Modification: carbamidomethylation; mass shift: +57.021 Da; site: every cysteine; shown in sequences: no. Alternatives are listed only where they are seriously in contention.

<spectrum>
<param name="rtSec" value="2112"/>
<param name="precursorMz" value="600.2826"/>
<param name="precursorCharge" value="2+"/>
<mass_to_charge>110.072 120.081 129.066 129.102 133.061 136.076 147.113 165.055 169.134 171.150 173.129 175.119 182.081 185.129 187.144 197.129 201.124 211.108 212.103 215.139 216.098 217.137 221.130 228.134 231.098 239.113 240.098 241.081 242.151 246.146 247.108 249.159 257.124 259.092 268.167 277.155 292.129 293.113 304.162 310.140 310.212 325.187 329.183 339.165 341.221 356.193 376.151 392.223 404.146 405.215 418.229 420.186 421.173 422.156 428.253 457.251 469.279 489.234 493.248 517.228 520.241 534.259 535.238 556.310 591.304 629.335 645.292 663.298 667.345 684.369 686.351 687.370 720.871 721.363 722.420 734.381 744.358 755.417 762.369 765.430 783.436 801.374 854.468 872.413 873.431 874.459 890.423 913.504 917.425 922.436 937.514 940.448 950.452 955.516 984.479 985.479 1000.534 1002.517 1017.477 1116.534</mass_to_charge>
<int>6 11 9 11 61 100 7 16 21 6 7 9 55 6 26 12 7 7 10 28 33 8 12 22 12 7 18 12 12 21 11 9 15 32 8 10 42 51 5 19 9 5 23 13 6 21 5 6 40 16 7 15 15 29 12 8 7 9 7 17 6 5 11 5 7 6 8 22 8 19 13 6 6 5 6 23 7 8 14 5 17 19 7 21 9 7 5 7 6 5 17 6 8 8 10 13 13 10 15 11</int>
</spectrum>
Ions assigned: y1 182.081; y2 310.140; b2 259.092; b3 422.156; b4 535.238; b5 663.298; b6 762.369; b7 890.423; y2-H2O 292.129; y2-NH3 293.113; y3-H2O 420.186; y3-NH3 421.173; y4-NH3 520.241; b2-H2O 241.081; b3-H2O 404.146; b4-H2O 517.228; b5-H2O 645.292; b6-H2O 744.358; b7-H2O 872.413; a2 231.098; int. LQV 341.221; int. QVQ 356.193; int. YLQ 405.215; int. LQVQ 469.279; int. EYLQ 534.259; imm Y 136.076
Candidate: EEYLQVQQY
How sure: confident, 99%
Mods: none | Precursor mass error: +0.0 ppm | Intensity explained: 41% | Backbone bonds with an ion: 7 of 8 | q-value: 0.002 | Specificity: one end was not made by the enzyme | Stretches of unproven order: none

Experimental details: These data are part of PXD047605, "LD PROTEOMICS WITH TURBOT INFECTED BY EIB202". The biological source of the sample is Scophthalmus maximus. Conditions of this sample: material: liver lipid droplets; time: 48 hours post-injection; treatment: PBS injection (control). Cleaved with trypsin. Fragment spectra were generated by HCD and measured on Q Exactive HF.